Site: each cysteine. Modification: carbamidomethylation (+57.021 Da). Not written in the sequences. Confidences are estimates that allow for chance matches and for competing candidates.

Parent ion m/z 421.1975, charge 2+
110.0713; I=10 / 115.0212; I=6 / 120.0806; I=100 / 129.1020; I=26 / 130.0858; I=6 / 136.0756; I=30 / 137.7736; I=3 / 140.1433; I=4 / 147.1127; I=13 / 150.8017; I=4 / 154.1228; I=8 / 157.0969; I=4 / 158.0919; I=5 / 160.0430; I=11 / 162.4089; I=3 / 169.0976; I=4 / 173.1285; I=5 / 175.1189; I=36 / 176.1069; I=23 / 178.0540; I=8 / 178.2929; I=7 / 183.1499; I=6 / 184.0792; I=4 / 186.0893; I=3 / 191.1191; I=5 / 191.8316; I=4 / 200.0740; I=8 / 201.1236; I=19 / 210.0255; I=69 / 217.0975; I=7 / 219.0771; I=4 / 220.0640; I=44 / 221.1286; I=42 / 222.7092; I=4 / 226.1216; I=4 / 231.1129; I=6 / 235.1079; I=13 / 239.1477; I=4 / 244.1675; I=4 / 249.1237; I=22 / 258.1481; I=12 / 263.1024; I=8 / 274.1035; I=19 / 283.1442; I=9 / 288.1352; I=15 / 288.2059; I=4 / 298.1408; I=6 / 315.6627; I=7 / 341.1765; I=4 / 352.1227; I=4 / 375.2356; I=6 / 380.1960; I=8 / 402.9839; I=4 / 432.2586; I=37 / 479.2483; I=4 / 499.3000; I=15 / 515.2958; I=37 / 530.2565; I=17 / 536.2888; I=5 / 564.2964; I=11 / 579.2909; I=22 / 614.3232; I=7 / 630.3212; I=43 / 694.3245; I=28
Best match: FDM(ox)GSLR
Confidence: secure
Molecular formula: C35H56N10O12S
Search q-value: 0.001
Measured neutral mass: 840.380 Da
Order not fixed by the main ion series: none
Annotation:
* 120.0806 = immonium F
* 158.0919 = y1-NH3+
* 175.1189 = y1+
* 235.1079 = a2+
* 263.1024 = b2+
* 288.2059 = y2+
* 375.2356 = y3+
* 432.2586 = y4+
* 515.2958 = y5-CH4SO+
* 579.2909 = y5+
* 630.3212 = y6-CH4SO+
* 694.3245 = y6+

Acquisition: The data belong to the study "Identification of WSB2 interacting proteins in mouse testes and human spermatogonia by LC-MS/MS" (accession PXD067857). The study covers Homo sapiens and Mus musculus. Experimental condition: material: spermatogonia cell line lysate; treatment: anti-WSB2 pull-down. Digestion: trypsin. Acquisition instrument: Orbitrap Fusion Lumos. Processing: isotope clusters collapsed and converted to charge 1; other peaks left as measured.